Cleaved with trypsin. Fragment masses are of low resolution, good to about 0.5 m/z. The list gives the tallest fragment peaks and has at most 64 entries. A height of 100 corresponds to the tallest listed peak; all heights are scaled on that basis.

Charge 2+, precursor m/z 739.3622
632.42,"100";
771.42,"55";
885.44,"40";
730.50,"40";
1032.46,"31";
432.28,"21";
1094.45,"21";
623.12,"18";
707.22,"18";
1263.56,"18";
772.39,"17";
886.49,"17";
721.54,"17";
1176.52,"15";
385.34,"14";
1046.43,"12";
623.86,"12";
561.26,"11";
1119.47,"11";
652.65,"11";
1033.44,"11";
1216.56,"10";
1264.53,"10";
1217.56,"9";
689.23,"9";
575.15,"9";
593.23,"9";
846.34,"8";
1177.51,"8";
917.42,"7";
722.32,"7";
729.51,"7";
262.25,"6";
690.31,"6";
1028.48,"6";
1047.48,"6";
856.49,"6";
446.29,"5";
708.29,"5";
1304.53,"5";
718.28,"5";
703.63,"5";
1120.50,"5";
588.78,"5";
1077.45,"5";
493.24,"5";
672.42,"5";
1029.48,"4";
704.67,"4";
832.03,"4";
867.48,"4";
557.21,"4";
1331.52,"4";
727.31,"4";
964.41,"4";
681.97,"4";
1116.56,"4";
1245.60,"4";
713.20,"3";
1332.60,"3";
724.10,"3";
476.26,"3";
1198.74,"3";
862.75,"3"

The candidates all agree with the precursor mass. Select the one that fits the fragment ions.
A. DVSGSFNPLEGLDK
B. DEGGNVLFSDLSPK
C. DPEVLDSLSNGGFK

Option: A; peptide: DVSGSFNPLEGLDK. Per candidate, the matched b and y ions number 19 for A, 6 for B and 3 for C.

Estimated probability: 0.99
What each peak is:
y4: 432.28
y5: 561.26
y7: 771.42
y8: 885.44
y9: 1032.46
y10: 1119.47
y11: 1176.52
y11²⁺: 588.78
y12: 1263.56
y12²⁺: 632.42
y13²⁺: 681.97
b5: 446.29
b6: 593.23
b7: 707.22
b9: 917.42
b10: 1046.43
b12: 1216.56
b13: 1331.52
y8-H2O: 867.48
y12-H2O: 1245.60
b6-H2O: 575.15
b7-H2O: 689.23
b10-H2O: 1028.48
parent-H2O²⁺: 730.50
b7 13C: 708.29
y7 13C: 772.39
y8 13C: 886.49
y9 13C: 1033.44
b10 13C: 1047.48
y10 13C: 1120.50
y11 13C: 1177.51
b12 13C: 1217.56
y12 13C: 1264.53
b13 13C: 1332.60